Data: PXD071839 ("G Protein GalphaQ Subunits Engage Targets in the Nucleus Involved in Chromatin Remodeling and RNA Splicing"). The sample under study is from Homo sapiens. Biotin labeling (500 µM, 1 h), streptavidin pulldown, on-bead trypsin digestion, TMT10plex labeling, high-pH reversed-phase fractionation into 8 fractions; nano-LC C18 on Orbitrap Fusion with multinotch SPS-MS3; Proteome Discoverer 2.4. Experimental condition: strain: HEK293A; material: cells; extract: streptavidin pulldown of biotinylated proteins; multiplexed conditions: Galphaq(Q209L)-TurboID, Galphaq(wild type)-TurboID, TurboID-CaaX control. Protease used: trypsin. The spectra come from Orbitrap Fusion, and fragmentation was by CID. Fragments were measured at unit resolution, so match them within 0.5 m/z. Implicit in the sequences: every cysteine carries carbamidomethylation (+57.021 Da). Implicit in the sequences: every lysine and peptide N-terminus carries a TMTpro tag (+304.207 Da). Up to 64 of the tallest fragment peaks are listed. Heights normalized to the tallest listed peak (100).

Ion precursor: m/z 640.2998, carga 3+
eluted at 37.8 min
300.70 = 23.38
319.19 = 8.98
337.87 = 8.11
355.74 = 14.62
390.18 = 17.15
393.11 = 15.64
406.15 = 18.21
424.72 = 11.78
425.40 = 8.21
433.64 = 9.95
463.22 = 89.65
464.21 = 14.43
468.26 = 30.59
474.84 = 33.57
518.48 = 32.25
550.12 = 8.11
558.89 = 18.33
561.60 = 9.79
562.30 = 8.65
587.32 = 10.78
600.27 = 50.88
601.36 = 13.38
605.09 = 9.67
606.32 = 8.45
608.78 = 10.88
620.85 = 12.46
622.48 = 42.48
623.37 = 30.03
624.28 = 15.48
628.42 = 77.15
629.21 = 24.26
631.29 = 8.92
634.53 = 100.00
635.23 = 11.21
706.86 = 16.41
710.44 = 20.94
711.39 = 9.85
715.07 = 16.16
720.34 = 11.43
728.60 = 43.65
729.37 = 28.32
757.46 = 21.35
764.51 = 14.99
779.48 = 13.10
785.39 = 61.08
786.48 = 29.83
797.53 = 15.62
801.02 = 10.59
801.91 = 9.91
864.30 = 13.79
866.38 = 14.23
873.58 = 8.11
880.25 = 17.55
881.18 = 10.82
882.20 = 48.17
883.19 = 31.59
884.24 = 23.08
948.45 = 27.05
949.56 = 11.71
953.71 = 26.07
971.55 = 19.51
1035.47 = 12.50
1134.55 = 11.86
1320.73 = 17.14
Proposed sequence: SSSGSSSSYGQHGSGSR, 0.99
PTMs: only the fixed ones
Elemental formula: C69[13C]7H120N24[15N]2O32
Precursor error: +2.0 ppm
Share of listed intensity explained: 53%
Bond coverage: 9 of 16
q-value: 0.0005
Protein match: Hornerin (HRNR, Q86YZ3)
Neutral mass: 1917.878 Da
Fragment assignments:
  319.19 y(3)
  406.15 y(4)
  463.22 y(5)
  600.27 y(6)
  300.70 y(6)^2
  785.39 y(8)
  393.11 y(8)^2
  948.45 y(9)
  474.84 y(9)^2
  1035.47 y(10)
  518.48 y(10)^2
  764.51 y(16)^2
  797.53 b(6)
  971.55 b(8)
  1134.55 b(9)
  757.46 b(13)^2
  801.02 b(14)^2
  779.48 b(6)-H2O
  866.38 b(7)-H2O
  558.89 b(9)-H2O^2
  587.32 b(10)-H2O^2
  710.44 b(5) or y(7)-H2O
  728.60 b(12)^2 or y(7)
  634.53 prec-H2O^3
  464.21 y(5) M+1
  601.36 y(6) M+1
  786.48 y(8) M+1
  949.56 y(9) M+1